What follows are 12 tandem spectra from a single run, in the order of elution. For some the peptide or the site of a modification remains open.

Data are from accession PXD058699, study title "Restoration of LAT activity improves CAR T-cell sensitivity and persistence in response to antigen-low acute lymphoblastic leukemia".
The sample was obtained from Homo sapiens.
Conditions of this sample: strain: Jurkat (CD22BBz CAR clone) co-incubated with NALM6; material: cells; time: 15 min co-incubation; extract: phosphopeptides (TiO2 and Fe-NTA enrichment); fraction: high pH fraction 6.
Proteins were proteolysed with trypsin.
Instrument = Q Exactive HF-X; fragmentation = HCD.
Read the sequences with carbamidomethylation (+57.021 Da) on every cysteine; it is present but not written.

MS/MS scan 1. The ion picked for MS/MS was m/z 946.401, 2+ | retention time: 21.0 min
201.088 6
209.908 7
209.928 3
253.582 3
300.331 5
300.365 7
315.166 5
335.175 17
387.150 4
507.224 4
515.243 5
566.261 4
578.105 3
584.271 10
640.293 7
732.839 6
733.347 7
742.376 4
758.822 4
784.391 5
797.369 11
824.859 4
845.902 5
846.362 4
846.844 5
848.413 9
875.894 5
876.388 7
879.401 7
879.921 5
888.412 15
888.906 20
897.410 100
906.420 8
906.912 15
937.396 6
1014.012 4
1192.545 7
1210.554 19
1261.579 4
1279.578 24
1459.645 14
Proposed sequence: AEEGKS[Phospho]PFRESSGDGMK
Posterior probability: 0.98
Chemical formula: C74H119N22O32PS
Calculated monoisotopic mass: 1890.7819 Da
Identified fragments:
201.088 6 b2
209.908 7 ?
209.928 3 ?
253.582 3 ?
300.331 5 ?
300.365 7 ?
315.166 5 internal EGK
335.175 17 y3
387.150 4 b4
507.224 4 y5
515.243 5 b5
566.261 4 ?
578.105 3 ?
584.271 10 b6-H3PO4
640.293 7 y12-H3PO4^2
732.839 6 y14-H3PO4^2
733.347 7 y14-H3PO4^2 iso1
742.376 4 ?
758.822 4 ?
784.391 5 ?
797.369 11 y15-H3PO4^2
824.859 4 ?
845.902 5 ?
846.362 4 y15^2
846.844 5 ?
848.413 9 ?
875.894 5 ?
876.388 7 ?
879.401 7 ?
879.921 5 ?
888.412 15 ?
888.906 20 ?
897.410 100 prec-H3PO4^2
906.420 8 ?
906.912 15 ?
937.396 6 prec-H2O^2
1014.012 4 ?
1192.545 7 y11-H2O
1210.554 19 y11
1261.579 4 ?
1279.578 24 y12-H3PO4
1459.645 14 b14-H3PO4

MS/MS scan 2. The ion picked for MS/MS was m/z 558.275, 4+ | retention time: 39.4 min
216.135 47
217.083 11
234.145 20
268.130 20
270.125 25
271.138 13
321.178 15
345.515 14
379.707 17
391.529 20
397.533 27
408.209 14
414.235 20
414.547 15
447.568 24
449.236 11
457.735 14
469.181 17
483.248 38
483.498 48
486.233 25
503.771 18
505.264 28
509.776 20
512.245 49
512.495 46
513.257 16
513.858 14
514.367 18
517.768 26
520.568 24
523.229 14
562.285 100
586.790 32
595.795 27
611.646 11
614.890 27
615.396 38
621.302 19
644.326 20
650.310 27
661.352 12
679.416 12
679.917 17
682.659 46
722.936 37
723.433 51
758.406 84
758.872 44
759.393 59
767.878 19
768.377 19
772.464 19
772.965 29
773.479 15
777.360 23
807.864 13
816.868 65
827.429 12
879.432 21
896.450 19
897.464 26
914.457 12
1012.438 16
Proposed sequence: ALPTSKPEGSLHSS[Phospho]PVGPSSSK
Posterior probability: 0.80
Other candidates: ALPTSKPEGSLHS[Phospho]SPVGPSSSK - 0.15
Identified fragments (top candidate):
216.135 47 y2-H2O
217.083 11 ?
234.145 20 y2
268.130 20 ?
270.125 25 ?
271.138 13 ?
321.178 15 y3
345.515 14 ?
379.707 17 y8^2
391.529 20 ?
397.533 27 ?
408.209 14 y4
414.235 20 internal PTSK
414.547 15 ?
447.568 24 ?
449.236 11 ?
457.735 14 y10-H3PO4^2
469.181 17 ?
483.248 38 ?
483.498 48 ?
486.233 25 ?
503.771 18 ?
505.264 28 y5
509.776 20 ?
512.245 49 y20^4
512.495 46 y20^4 iso1
513.257 16 ?
513.858 14 ?
514.367 18 ?
517.768 26 ?
520.568 24 ?
523.229 14 ?
562.285 100 y6
586.790 32 ?
595.795 27 ?
611.646 11 ?
614.890 27 ?
615.396 38 ?
621.302 19 internal PEGSLH
644.326 20 y7-NH3
650.310 27 y19^3
661.352 12 y7
679.416 12 ?
679.917 17 ?
682.659 46 y20^3
722.936 37 ?
723.433 51 ?
758.406 84 y8
758.872 44 ?
759.393 59 ?
767.878 19 y16-H3PO4^2
768.377 19 y16-H3PO4^2 iso1
772.464 19 ?
772.965 29 ?
773.479 15 ?
777.360 23 ?
807.864 13 y16-H2O^2
816.868 65 y16^2
827.429 12 y9-H3PO4
879.432 21 ?
896.450 19 ?
897.464 26 ?
914.457 12 y10-H3PO4
1012.438 16 y10

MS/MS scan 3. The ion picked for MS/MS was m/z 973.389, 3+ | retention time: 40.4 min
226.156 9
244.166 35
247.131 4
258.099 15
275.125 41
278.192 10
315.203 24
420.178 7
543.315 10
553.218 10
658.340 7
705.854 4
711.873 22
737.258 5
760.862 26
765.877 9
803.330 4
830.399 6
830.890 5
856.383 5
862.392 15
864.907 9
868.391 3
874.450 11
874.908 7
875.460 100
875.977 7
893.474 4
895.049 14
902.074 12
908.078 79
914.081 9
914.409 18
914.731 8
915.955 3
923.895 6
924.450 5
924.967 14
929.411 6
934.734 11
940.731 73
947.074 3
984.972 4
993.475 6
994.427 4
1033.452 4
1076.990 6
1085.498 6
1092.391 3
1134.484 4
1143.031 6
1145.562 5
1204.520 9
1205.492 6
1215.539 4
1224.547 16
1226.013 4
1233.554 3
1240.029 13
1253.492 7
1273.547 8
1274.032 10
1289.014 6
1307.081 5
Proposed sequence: HHYDS[Phospho]DEKS[Phospho]ETRENGVTDDLDAPK
Posterior probability: 0.75
Other candidates: HHYDS[Phospho]DEKSETRENGVT[Phospho]DDLDAPK - 0.10
Identified fragments (top candidate):
226.156 9 y2-H2O
244.166 35 y2
247.131 4 a2
258.099 15 ?
275.125 41 b2
278.192 10 ?
315.203 24 y3
420.178 7 b3-H2O
543.315 10 y5
553.218 10 b4
658.340 7 y6
705.854 4 ?
711.873 22 ?
737.258 5 b6-H3PO4
760.862 26 ?
765.877 9 y14^2
803.330 4 ?
830.399 6 y15^2
830.890 5 ?
856.383 5 ?
862.392 15 ?
864.907 9 y16-H3PO4^2
868.391 3 ?
874.450 11 ?
874.908 7 ?
875.460 100 ?
875.977 7 ?
893.474 4 ?
895.049 14 ?
902.074 12 ?
908.078 79 ?
914.081 9 ?
914.409 18 ?
914.731 8 ?
915.955 3 ?
923.895 6 ?
924.450 5 ?
924.967 14 ?
929.411 6 ?
934.734 11 ?
940.731 73 prec-H3PO4^3
947.074 3 ?
984.972 4 ?
993.475 6 y18-H3PO4^2
994.427 4 ?
1033.452 4 y18-H2O^2
1076.990 6 ?
1085.498 6 ?
1092.391 3 b8
1134.484 4 y20-H3PO4^2
1143.031 6 ?
1145.562 5 ?
1204.520 9 ?
1205.492 6 ?
1215.539 4 ?
1224.547 16 ?
1226.013 4 ?
1233.554 3 ?
1240.029 13 ?
1253.492 7 b21-H3PO4^2
1273.547 8 y22-H3PO4^2
1274.032 10 ?
1289.014 6 b22-H3PO4^2
1307.081 5 ?

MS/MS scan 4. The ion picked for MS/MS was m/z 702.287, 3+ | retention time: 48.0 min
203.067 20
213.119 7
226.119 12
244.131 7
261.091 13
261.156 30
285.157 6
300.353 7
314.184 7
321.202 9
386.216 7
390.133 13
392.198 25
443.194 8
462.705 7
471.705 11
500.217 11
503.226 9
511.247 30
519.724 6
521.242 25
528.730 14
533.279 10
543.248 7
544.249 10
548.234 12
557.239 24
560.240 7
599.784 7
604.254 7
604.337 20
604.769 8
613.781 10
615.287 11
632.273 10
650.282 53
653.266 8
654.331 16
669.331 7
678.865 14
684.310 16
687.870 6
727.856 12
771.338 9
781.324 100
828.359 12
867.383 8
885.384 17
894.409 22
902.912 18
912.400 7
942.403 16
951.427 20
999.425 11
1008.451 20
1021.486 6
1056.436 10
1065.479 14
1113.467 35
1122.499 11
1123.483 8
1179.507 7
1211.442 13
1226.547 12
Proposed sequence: SDANRAS[Phospho]SGGGGGGLMEEMNK
Posterior probability: 0.70
Other candidates: SDANRASS[Phospho]GGGGGGLMEEMNK - 0.30
Identified fragments (top candidate):
203.067 20 b2
213.119 7 ?
226.119 12 ?
244.131 7 y2-NH3
261.091 13 internal ME
261.156 30 y2
285.157 6 internal GGGL
300.353 7 ?
314.184 7 ?
321.202 9 ?
386.216 7 ?
390.133 13 internal MEE
392.198 25 y3
443.194 8 b10-H3PO4^2
462.705 7 ?
471.705 11 b11-H3PO4^2
500.217 11 b12-H3PO4^2
503.226 9 y4-H2O
511.247 30 ?
519.724 6 ?
521.242 25 y4
528.730 14 b13-H3PO4^2
533.279 10 ?
543.248 7 ?
544.249 10 b5
548.234 12 ?
557.239 24 b14-H3PO4^2
560.240 7 ?
599.784 7 ?
604.254 7 ?
604.337 20 ?
604.769 8 ?
613.781 10 b15-H3PO4^2
615.287 11 b6
632.273 10 y5-H2O
650.282 53 y5
653.266 8 ?
654.331 16 ?
669.331 7 ?
678.865 14 ?
684.310 16 b7-H3PO4
687.870 6 ?
727.856 12 ?
771.338 9 b8-H3PO4
781.324 100 y6
828.359 12 b9-H3PO4
867.383 8 y18-H3PO4^2
885.384 17 b10-H3PO4
894.409 22 y7
902.912 18 y19-H3PO4^2
912.400 7 ?
942.403 16 b11-H3PO4
951.427 20 y8
999.425 11 b12-H3PO4
1008.451 20 y9
1021.486 6 ?
1056.436 10 b13-H3PO4
1065.479 14 y10
1113.467 35 b14-H3PO4
1122.499 11 y11
1123.483 8 ?
1179.507 7 y12
1211.442 13 b14
1226.547 12 b15-H3PO4

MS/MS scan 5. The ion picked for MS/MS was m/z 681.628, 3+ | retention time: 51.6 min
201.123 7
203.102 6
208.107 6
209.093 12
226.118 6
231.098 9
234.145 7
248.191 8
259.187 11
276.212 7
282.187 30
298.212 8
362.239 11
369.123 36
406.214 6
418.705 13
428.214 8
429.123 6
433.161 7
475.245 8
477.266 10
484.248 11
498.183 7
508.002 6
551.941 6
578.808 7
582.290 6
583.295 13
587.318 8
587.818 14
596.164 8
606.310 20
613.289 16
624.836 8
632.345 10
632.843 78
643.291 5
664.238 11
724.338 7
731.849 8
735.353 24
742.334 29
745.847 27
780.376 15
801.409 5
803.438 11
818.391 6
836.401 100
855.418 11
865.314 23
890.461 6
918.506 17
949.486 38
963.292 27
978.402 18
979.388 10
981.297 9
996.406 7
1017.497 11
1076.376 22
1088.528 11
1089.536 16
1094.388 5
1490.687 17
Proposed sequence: QPCPS[Phospho]ESDIITEEDKSK
Posterior probability: 0.65
Other candidates: QPCPSES[Phospho]DIITEEDKSK - 0.35
Identified fragments (top candidate):
201.123 7 ?
203.102 6 internal TE-CO
208.107 6 b2-H2O
209.093 12 b2-NH3
226.118 6 b2
231.098 9 internal TE
234.145 7 y2
248.191 8 ?
259.187 11 ?
276.212 7 ?
282.187 30 ?
298.212 8 ?
362.239 11 y3
369.123 36 b3-NH3
406.214 6 ?
418.705 13 y7^2
428.214 8 ?
429.123 6 ?
433.161 7 ?
475.245 8 y8^2
477.266 10 y4
484.248 11 ?
498.183 7 ?
508.002 6 ?
551.941 6 ?
578.808 7 ?
582.290 6 ?
583.295 13 ?
587.318 8 ?
587.818 14 ?
596.164 8 internal PS[Phospho]ESD
606.310 20 y5
613.289 16 ?
624.836 8 ?
632.345 10 ?
632.843 78 ?
643.291 5 ?
664.238 11 ?
724.338 7 ?
731.849 8 y13-H3PO4^2
735.353 24 y6
742.334 29 ?
745.847 27 ?
780.376 15 y14-H3PO4^2
801.409 5 ?
803.438 11 ?
818.391 6 y7-H2O
836.401 100 y7
855.418 11 ?
865.314 23 ?
890.461 6 ?
918.506 17 ?
949.486 38 y8
963.292 27 b8-H2O
978.402 18 ?
979.388 10 ?
981.297 9 b8
996.406 7 b9-H3PO4
1017.497 11 ?
1076.376 22 b9-H2O
1088.528 11 ?
1089.536 16 ?
1094.388 5 b9
1490.687 17 ?

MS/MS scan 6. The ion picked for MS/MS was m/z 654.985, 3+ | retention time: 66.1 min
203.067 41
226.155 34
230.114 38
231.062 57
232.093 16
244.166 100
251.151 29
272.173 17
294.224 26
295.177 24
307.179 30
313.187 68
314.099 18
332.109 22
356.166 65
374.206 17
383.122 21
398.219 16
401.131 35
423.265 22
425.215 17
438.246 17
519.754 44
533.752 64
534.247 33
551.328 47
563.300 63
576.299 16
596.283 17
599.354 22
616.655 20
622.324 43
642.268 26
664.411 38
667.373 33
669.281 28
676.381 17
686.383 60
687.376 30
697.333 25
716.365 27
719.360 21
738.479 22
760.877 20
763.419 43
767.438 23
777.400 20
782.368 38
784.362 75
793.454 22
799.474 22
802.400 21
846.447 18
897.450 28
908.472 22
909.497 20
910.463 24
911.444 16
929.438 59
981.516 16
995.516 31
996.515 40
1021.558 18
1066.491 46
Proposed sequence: DDTSLHLFHISTGKS[Phospho]PK
Posterior probability: 0.99
Chemical formula: C83H132N23O30P
Calculated monoisotopic mass: 1961.9248 Da
Identified fragments:
203.067 41 a2
226.155 34 y2-H2O
230.114 38 ?
231.062 57 b2
232.093 16 ?
244.166 100 y2
251.151 29 internal LH
272.173 17 ?
294.224 26 ?
295.177 24 ?
307.179 30 ?
313.187 68 y3-H3PO4
314.099 18 b3-H2O
332.109 22 b3
356.166 65 ?
374.206 17 internal STGK
383.122 21 ?
398.219 16 internal HLF
401.131 35 b4-H2O
423.265 22 ?
425.215 17 ?
438.246 17 ?
519.754 44 ?
533.752 64 b9^2
534.247 33 ?
551.328 47 ?
563.300 63 ?
576.299 16 ?
596.283 17 y5
599.354 22 y6-H3PO4
616.655 20 ?
622.324 43 prec-H3PO4^3
642.268 26 ?
664.411 38 ?
667.373 33 y12-H3PO4^2
669.281 28 b6
676.381 17 ?
686.383 60 y7-H3PO4
687.376 30 ?
697.333 25 y6
716.365 27 y12^2
719.360 21 ?
738.479 22 ?
760.877 20 ?
763.419 43 ?
767.438 23 y14-H3PO4^2
777.400 20 ?
782.368 38 b7
784.362 75 y7
793.454 22 ?
799.474 22 y8-H3PO4
802.400 21 ?
846.447 18 ?
897.450 28 y8
908.472 22 ?
909.497 20 ?
910.463 24 ?
911.444 16 ?
929.438 59 b8
981.516 16 ?
995.516 31 ?
996.515 40 ?
1021.558 18 ?
1066.491 46 b9

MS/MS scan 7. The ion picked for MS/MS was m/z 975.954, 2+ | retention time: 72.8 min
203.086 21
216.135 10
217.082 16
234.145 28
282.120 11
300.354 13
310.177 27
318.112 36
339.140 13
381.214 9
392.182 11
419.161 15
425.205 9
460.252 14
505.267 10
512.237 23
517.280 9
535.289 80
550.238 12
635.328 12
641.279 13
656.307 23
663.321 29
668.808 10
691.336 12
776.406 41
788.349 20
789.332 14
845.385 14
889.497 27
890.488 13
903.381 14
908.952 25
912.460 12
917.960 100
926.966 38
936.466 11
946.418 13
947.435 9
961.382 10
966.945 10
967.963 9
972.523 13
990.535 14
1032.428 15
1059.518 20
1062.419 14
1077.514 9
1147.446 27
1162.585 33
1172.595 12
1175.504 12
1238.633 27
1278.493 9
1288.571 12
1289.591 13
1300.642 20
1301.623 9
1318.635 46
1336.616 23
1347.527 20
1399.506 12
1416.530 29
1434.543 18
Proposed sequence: HGSGPNIILTGDSS[Phospho]PGFSK
Posterior probability: 0.90
Other candidates: HGSGPNIILTGDS[Phospho]SPGFSK - 0.05
Chemical formula: C81H128N23O31P
Calculated monoisotopic mass: 1949.8884 Da
Identified fragments (top candidate):
203.086 21 ?
216.135 10 y2-H2O
217.082 16 ?
234.145 28 y2
282.120 11 b3
300.354 13 ?
310.177 27 ?
318.112 36 ?
339.140 13 b4
381.214 9 y3
392.182 11 ?
419.161 15 ?
425.205 9 ?
460.252 14 ?
505.267 10 ?
512.237 23 ?
517.280 9 y5-H2O
535.289 80 y5
550.238 12 b6
635.328 12 a7
641.279 13 ?
656.307 23 ?
663.321 29 b7
668.808 10 ?
691.336 12 y7-H3PO4
776.406 41 b8
788.349 20 ?
789.332 14 y7
845.385 14 ?
889.497 27 b9
890.488 13 ?
903.381 14 ?
908.952 25 ?
912.460 12 ?
917.960 100 ?
926.966 38 prec-H3PO4^2
936.466 11 ?
946.418 13 ?
947.435 9 ?
961.382 10 y9
966.945 10 prec-H2O^2
967.963 9 ?
972.523 13 b10-H2O
990.535 14 b10
1032.428 15 ?
1059.518 20 ?
1062.419 14 y10
1077.514 9 y11-H3PO4
1147.446 27 ?
1162.585 33 b12
1172.595 12 ?
1175.504 12 y11
1238.633 27 ?
1278.493 9 ?
1288.571 12 y12
1289.591 13 ?
1300.642 20 ?
1301.623 9 ?
1318.635 46 b14-H3PO4
1336.616 23 ?
1347.527 20 ?
1399.506 12 ?
1416.530 29 ?
1434.543 18 ?

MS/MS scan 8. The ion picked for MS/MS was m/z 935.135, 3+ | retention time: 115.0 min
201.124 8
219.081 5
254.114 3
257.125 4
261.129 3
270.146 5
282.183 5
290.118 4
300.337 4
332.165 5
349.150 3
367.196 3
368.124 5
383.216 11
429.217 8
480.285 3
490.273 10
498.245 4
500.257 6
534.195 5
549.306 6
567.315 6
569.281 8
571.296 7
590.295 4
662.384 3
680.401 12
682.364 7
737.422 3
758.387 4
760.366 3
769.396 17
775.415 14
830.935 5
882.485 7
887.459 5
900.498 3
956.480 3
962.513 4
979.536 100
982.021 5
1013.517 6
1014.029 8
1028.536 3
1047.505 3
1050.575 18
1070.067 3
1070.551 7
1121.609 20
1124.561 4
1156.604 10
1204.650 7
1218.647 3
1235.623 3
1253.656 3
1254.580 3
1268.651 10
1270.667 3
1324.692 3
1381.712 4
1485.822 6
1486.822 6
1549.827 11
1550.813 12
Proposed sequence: SLS[Phospho]PSLLGYQQPALM[Oxidation]AAPLSLADAHR
Posterior probability: 0.98
Chemical formula: C120H196N33O40PS
Calculated monoisotopic mass: 2802.3776 Da
Identified fragments:
201.124 8 b2
219.081 5 internal M[Oxidation]A
254.114 3 ?
257.125 4 internal QQ
261.129 3 internal LM[Oxidation]
270.146 5 b3-H3PO4
282.183 5 internal PAL
290.118 4 internal M[Oxidation]AA
300.337 4 ?
332.165 5 internal ALM[Oxidation]
349.150 3 internal GYQ
367.196 3 b4-H3PO4
368.124 5 b3
383.216 11 y3
429.217 8 internal PALM[Oxidation]
480.285 3 ?
490.273 10 y9^2
498.245 4 y4
500.257 6 internal PALM[Oxidation]A
534.195 5 b5-H2O
549.306 6 ?
567.315 6 b6-H3PO4
569.281 8 y5
571.296 7 internal PALM[Oxidation]AA
590.295 4 ?
662.384 3 ?
680.401 12 b7-H3PO4
682.364 7 y6
737.422 3 b8-H3PO4
758.387 4 ?
760.366 3 b7-H2O
769.396 17 y7
775.415 14 y15^2
830.935 5 y16-NH3^2
882.485 7 y8
887.459 5 ?
900.498 3 b9-H3PO4
956.480 3 ?
962.513 4 y9-NH3
979.536 100 y9
982.021 5 ?
1013.517 6 y19^2
1014.029 8 ?
1028.536 3 b10-H3PO4
1047.505 3 ?
1050.575 18 y10
1070.067 3 y20^2
1070.551 7 ?
1121.609 20 y11
1124.561 4 ?
1156.604 10 b11-H3PO4
1204.650 7 y12-CH4SO
1218.647 3 y23^2
1235.623 3 ?
1253.656 3 b12-H3PO4
1254.580 3 b11
1268.651 10 y12
1270.667 3 ?
1324.692 3 b13-H3PO4
1381.712 4 ?
1485.822 6 y15-CH4SO
1486.822 6 y15-CH4SO iso1
1549.827 11 y15
1550.813 12 ?

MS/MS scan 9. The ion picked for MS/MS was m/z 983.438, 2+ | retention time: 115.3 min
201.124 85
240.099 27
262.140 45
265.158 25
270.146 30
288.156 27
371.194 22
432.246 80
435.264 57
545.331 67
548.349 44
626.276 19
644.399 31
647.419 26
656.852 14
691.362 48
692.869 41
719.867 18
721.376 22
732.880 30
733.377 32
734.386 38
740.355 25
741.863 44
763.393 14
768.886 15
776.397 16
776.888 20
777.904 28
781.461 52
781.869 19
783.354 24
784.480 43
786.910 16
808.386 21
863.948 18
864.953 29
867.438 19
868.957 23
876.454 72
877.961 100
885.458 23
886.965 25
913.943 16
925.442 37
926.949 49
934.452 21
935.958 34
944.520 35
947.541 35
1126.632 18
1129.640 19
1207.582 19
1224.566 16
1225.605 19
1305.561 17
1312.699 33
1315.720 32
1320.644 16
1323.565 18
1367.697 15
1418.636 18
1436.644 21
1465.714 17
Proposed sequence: SLSTS[Phospho]GES[Phospho]LYHVLGLDK
Posterior probability: 0.75
Other candidates: SLST[Phospho]SGES[Phospho]LYHVLGLDK - 0.15; SLS[Phospho]TSGES[Phospho]LYHVLGLDK - 0.05
Identified fragments (top candidate):
201.124 85 b2
240.099 27 ?
262.140 45 y2
265.158 25 ?
270.146 30 b3-H2O
288.156 27 b3
371.194 22 b4-H2O
432.246 80 y4
435.264 57 ?
545.331 67 y5
548.349 44 ?
626.276 19 ?
644.399 31 y6
647.419 26 ?
656.852 14 y12-H3PO4^2
691.362 48 ?
692.869 41 ?
719.867 18 ?
721.376 22 ?
732.880 30 ?
733.377 32 ?
734.386 38 ?
740.355 25 y13-H3PO4^2
741.863 44 ?
763.393 14 ?
768.886 15 ?
776.397 16 ?
776.888 20 ?
777.904 28 ?
781.461 52 y7
781.869 19 ?
783.354 24 ?
784.480 43 ?
786.910 16 ?
808.386 21 ?
863.948 18 ?
864.953 29 ?
867.438 19 ?
868.957 23 ?
876.454 72 ?
877.961 100 ?
885.458 23 ?
886.965 25 ?
913.943 16 ?
925.442 37 ?
926.949 49 ?
934.452 21 prec-H3PO4^2
935.958 34 ?
944.520 35 y8
947.541 35 ?
1126.632 18 y10-H3PO4
1129.640 19 ?
1207.582 19 y10-NH3
1224.566 16 ?
1225.605 19 ?
1305.561 17 ?
1312.699 33 y12-H3PO4
1315.720 32 ?
1320.644 16 ?
1323.565 18 b12-H3PO4
1367.697 15 ?
1418.636 18 ?
1436.644 21 b13-H3PO4
1465.714 17 ?

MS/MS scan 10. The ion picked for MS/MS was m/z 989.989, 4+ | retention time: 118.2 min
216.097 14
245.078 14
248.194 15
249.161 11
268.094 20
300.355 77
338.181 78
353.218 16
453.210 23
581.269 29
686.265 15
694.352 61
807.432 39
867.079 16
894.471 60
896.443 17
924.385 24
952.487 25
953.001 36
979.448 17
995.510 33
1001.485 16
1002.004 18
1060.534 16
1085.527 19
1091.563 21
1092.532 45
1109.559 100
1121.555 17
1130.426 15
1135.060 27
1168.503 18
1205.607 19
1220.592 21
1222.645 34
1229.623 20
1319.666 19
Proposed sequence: GILS[Phospho]LPHQAS[Phospho]PVSRTPSLPAVDTSYINTSLIQDYR
Posterior probability: 0.35
Other candidates: GILSLPHQAS[Phospho]PVSRT[Phospho]PSLPAVDTSYINTSLIQDYR - 0.20; GILS[Phospho]LPHQASPVSRT[Phospho]PSLPAVDTSYINTSLIQDYR - 0.10; GILSLPHQAS[Phospho]PVS[Phospho]RTPSLPAVDTSYINTSLIQDYR - 0.10
Identified fragments (top candidate):
216.097 14 internal NT
245.078 14 ?
248.194 15 ?
249.161 11 ?
268.094 20 ?
300.355 77 ?
338.181 78 y2
353.218 16 b4-H3PO4
453.210 23 y3
581.269 29 y4
686.265 15 ?
694.352 61 y5
807.432 39 y6
867.079 16 ?
894.471 60 y7
896.443 17 ?
924.385 24 ?
952.487 25 b18-H3PO4^2
953.001 36 ?
979.448 17 ?
995.510 33 y8
1001.485 16 b18^2
1002.004 18 ?
1060.534 16 ?
1085.527 19 b20^2
1091.563 21 ?
1092.532 45 y9-NH3
1109.559 100 y9
1121.555 17 ?
1130.426 15 ?
1135.060 27 b21^2
1168.503 18 ?
1205.607 19 y10-NH3
1220.592 21 ?
1222.645 34 y10
1229.623 20 ?
1319.666 19 ?

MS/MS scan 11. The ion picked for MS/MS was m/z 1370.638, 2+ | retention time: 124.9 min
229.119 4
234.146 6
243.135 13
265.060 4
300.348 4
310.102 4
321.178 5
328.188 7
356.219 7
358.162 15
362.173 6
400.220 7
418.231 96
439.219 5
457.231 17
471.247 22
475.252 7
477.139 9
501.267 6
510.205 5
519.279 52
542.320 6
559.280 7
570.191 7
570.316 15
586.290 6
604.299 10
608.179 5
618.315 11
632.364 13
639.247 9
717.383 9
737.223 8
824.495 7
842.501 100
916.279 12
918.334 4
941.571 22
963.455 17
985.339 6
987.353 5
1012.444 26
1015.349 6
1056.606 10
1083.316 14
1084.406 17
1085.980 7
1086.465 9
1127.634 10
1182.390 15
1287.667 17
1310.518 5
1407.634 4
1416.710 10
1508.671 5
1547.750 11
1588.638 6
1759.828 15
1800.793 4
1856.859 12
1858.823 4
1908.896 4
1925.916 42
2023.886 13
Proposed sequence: VDLELFPS[Phospho]PDMECADVPLLTPSSK
Posterior probability: 0.99
Chemical formula: C117H187N26O43PS2
Calculated monoisotopic mass: 2739.2424 Da
Identified fragments:
229.119 4 internal DL
234.146 6 y2
243.135 13 internal LE
265.060 4 internal PS[Phospho]
300.348 4 ?
310.102 4 ?
321.178 5 y3
328.188 7 b3
356.219 7 internal LEL
358.162 15 internal DLE
362.173 6 ?
400.220 7 y4-H2O
418.231 96 y4
439.219 5 b4-H2O
457.231 17 b4
471.247 22 internal DLEL
475.252 7 ?
477.139 9 internal PS[Phospho]PD
501.267 6 y5-H2O
510.205 5 ?
519.279 52 y5
542.320 6 a5
559.280 7 ?
570.191 7 ?
570.316 15 b5
586.290 6 ?
604.299 10 ?
608.179 5 internal PS[Phospho]PDM
618.315 11 ?
632.364 13 y6
639.247 9 ?
717.383 9 b6
737.223 8 internal PS[Phospho]PDME
824.495 7 y8-H2O
842.501 100 y8
916.279 12 ?
918.334 4 ?
941.571 22 y9
963.455 17 y18-H3PO4^2
985.339 6 ?
987.353 5 ?
1012.444 26 y18^2
1015.349 6 ?
1056.606 10 y10
1083.316 14 ?
1084.406 17 ?
1085.980 7 y19^2
1086.465 9 ?
1127.634 10 y11
1182.390 15 ?
1287.667 17 y12
1310.518 5 ?
1407.634 4 ?
1416.710 10 y13
1508.671 5 ?
1547.750 11 y14
1588.638 6 ?
1759.828 15 y16
1800.793 4 b16-H3PO4
1856.859 12 ?
1858.823 4 ?
1908.896 4 ?
1925.916 42 y18-H3PO4
2023.886 13 y18

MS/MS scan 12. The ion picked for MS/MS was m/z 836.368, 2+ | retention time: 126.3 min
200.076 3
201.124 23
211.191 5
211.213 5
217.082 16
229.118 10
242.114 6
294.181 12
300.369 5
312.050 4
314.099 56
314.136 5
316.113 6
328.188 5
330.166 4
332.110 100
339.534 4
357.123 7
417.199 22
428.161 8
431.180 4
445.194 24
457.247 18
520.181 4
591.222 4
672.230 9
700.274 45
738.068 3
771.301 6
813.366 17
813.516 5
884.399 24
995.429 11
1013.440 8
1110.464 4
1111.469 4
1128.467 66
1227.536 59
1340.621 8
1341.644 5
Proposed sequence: DTDIVDEAIY[Phospho]YFK
Posterior probability: 0.95
Chemical formula: C74H107N14O28P
Calculated monoisotopic mass: 1670.7117 Da
Identified fragments:
200.076 3 ?
201.124 23 internal DI-CO
211.191 5 ?
211.213 5 ?
217.082 16 b2
229.118 10 internal DI
242.114 6 ?
294.181 12 y2
300.369 5 ?
312.050 4 ?
314.099 56 b3-H2O
314.136 5 ?
316.113 6 internal DEA
328.188 5 internal DIV
330.166 4 internal TDI
332.110 100 b3
339.534 4 ?
357.123 7 internal IY[Phospho]
417.199 22 a4
428.161 8 internal AIY[Phospho]
431.180 4 ?
445.194 24 b4
457.247 18 y3
520.181 4 ?
591.222 4 internal AIY[Phospho]Y
672.230 9 ?
700.274 45 y4
738.068 3 ?
771.301 6 ?
813.366 17 y5
813.516 5 ?
884.399 24 y6
995.429 11 y7-H2O
1013.440 8 y7
1110.464 4 y8-H2O
1111.469 4 y8-H2O iso1
1128.467 66 y8
1227.536 59 y9
1340.621 8 y10
1341.644 5 ?